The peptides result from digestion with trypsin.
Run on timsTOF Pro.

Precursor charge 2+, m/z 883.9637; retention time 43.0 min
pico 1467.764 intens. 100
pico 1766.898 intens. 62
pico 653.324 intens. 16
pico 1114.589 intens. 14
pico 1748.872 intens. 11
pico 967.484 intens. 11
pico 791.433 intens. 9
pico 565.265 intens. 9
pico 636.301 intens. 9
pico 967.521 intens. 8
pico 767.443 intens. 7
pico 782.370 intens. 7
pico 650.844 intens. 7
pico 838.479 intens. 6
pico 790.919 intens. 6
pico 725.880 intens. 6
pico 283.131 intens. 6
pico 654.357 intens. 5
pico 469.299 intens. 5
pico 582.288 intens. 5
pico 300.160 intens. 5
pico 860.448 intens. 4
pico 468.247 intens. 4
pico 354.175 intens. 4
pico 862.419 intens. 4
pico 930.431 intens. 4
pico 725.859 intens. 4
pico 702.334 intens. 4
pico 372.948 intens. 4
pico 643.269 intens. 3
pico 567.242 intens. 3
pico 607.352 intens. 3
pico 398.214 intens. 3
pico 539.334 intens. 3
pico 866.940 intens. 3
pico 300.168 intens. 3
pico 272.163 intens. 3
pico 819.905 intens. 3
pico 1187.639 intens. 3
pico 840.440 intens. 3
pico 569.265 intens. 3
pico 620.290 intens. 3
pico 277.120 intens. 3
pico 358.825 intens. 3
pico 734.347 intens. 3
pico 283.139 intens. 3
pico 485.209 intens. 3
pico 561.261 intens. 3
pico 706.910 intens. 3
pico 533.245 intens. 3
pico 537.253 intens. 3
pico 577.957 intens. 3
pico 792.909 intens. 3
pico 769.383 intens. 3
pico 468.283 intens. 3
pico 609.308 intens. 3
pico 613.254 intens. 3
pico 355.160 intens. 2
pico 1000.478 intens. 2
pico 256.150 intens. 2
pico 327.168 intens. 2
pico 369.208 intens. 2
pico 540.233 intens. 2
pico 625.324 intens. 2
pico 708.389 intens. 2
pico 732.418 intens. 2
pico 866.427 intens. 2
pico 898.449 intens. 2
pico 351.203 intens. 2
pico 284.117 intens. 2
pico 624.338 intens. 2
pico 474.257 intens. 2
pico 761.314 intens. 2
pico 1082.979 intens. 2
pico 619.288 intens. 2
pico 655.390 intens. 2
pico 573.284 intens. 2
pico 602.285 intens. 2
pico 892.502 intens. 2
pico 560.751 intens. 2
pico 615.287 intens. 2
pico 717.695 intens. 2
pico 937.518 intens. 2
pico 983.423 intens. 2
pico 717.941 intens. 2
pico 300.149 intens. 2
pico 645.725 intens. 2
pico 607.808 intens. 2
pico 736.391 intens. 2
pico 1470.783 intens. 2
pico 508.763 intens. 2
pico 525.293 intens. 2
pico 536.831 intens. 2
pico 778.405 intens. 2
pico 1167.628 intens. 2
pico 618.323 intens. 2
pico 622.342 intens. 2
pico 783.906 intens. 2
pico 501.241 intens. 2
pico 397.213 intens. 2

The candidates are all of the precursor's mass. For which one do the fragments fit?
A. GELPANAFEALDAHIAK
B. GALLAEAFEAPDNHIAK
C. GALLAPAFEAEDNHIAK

A

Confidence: fairly confident
Fragment ions: y5 = 539.334; y6 = 654.357; y7 = 767.443; y8 = 838.479; y9 = 967.521; y10 = 1114.589; y14 = 1467.764; y15++ = 790.919; b3 = 300.160; b4 = 397.213; b5 = 468.247; b6 = 582.288; b7 = 653.324; b10 = 1000.478; y11-H2O = 1167.628; y14-NH3++ = 725.880; b6-NH3 = 565.265; b7-NH3 = 636.301; a3 = 272.163; int(FE) = 277.120; int(PAN) = 283.139